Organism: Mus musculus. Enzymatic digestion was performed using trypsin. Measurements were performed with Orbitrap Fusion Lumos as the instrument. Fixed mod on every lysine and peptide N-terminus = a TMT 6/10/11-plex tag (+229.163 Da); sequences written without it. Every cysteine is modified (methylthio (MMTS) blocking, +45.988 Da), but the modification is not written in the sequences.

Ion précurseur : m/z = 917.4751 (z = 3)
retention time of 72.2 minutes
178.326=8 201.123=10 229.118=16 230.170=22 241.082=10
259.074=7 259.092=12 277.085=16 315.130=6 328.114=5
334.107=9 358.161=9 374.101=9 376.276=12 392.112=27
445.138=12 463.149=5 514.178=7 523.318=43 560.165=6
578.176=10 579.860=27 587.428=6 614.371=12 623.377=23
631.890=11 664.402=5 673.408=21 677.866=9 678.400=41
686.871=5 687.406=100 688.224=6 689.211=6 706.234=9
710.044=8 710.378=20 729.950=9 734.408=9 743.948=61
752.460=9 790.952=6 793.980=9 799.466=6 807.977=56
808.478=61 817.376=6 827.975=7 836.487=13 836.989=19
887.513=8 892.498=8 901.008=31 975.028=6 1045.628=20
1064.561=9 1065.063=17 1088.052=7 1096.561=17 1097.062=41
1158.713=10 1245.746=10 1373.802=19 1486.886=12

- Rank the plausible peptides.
  KLETDISQIQGEM[Oxidation]EDIVQEA
Confidence: 0.99

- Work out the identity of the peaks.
  201.123 (internal-IS), 229.118 (internal-DI), 230.170 (whole tag), 259.074 (internal-EM[Oxidation]-H2O), 277.085 (internal-EM[Oxidation]), 315.130 (internal-QGE), 334.107 (internal-GEM[Oxidation]), 358.161 (internal-EDI), 374.101 (internal-M[Oxidation]ED-H2O), 392.112 (internal-M[Oxidation]ED), 463.149 (internal-GEM[Oxidation]E), 523.318 (b5²⁺), 579.860 (b6²⁺), 587.428 (b1), 614.371 (b7-H2O²⁺), 623.377 (b7²⁺), 678.400 (b8-H2O²⁺), 687.406 (b8²⁺), 743.948 (b9²⁺), 799.466 (b10-NH3²⁺), 807.977 (b10²⁺), 808.478 (b10²⁺ M+1), 827.975 (b11-NH3²⁺), 836.487 (b11²⁺), 836.989 (b11²⁺ M+1), 892.498 (b12-NH3²⁺), 901.008 (b12²⁺), 1045.628 (b5), 1088.052 (b15-NH3²⁺), 1096.561 (b15²⁺), 1097.062 (b15²⁺ M+1), 1158.713 (b6), 1245.746 (b7), 1373.802 (b8), 1486.886 (b9)

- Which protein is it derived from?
  Myosin-2 (Myh2, G3UW82), residues 1736 to 1755 (shared; other genes: 2).

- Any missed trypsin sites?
  The count is 1, after K1.

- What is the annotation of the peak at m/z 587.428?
  At m/z 587.428 the ion is b1, which denotes the first residue (K), charge 1+.